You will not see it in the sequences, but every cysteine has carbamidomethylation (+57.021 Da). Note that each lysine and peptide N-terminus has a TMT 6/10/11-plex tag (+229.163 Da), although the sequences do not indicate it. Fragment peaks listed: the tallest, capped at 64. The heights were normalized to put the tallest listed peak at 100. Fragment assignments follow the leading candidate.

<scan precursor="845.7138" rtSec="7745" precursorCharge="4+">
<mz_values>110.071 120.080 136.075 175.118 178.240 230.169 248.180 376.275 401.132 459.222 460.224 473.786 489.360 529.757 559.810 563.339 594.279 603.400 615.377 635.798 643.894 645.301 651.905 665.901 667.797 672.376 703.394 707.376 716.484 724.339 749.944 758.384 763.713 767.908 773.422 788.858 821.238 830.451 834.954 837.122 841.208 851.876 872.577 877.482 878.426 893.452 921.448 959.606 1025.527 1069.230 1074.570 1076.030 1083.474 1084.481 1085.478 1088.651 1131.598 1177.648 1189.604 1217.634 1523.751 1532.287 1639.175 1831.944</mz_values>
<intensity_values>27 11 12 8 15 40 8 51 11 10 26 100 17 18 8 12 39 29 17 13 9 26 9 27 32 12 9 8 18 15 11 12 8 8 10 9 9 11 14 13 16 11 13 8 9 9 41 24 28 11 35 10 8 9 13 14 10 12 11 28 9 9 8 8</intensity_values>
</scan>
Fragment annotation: 376.275 is y1 +K, 473.786 is y5^2, 559.810 is y7^2 +GD, 767.908 is y11^2, 1025.527 is y16^2, 460.224 is b2 +DD, 672.376 is b4 +VI, 773.422 is b5 +T, 615.377 is b7^2 +VK, 665.901 is b8^2 +T, 749.944 is b10^2 +PA, 1217.634 is b19^2, 841.208 is parent-H2O^4, 120.080 is imm. F, 230.169 is intact tag
Plausible peptides:
* DDVITVKTPAFAESVTEGDVRWEK, 0.90
Precursor error: -0.6 ppm
Explained intensity: 36%
Bonds covered: 10 of 23
Species: Felis catus
Measured neutral mass: 3378.826 Da

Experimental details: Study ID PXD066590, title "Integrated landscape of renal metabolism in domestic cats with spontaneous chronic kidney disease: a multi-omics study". The sample was taken from Felis catus. enzyme=trypsin. Spectra were acquired on Orbitrap Fusion Lumos.